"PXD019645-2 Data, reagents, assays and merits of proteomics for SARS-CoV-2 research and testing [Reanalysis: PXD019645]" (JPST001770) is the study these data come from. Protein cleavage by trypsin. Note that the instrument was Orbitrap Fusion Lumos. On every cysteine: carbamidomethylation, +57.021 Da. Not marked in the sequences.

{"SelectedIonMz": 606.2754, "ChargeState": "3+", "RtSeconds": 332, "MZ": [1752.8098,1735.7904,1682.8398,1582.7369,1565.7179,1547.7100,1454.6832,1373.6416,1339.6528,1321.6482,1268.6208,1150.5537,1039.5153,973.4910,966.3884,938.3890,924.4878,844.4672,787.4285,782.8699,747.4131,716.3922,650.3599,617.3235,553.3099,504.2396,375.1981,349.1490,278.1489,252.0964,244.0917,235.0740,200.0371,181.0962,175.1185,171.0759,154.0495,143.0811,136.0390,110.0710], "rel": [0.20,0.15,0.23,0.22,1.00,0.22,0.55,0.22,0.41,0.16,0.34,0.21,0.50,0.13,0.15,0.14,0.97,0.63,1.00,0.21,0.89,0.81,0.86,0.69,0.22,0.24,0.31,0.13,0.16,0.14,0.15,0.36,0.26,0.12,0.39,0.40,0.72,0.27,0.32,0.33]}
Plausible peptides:
1. SM(+15.99)QDATQDHAVLEAER [confident]
Modifications: oxidation on M2 | Mass error: -0.8 ppm | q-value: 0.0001 | Measured neutral mass: 1815.804 Da
Peak labels: 175.1185 y1, 375.1981 y3, 504.2396 y4, 617.3235 y5, 716.3922 y6, 787.4285 y7, 924.4878 y8, 1039.5153 y9, 1268.6208 y11, 1339.6528 y12, 1454.6832 y13, 1582.7369 y14, 235.0740 b2, 1150.5537 y10-NH3, 1321.6482 y12-H2O, 1565.7179 y14-NH3, 782.8699 y14-H2O++, 171.0759 b2-CH4SO, 966.3884 b9-CH4SO, 244.0917 internal QD, 110.0710 immonium H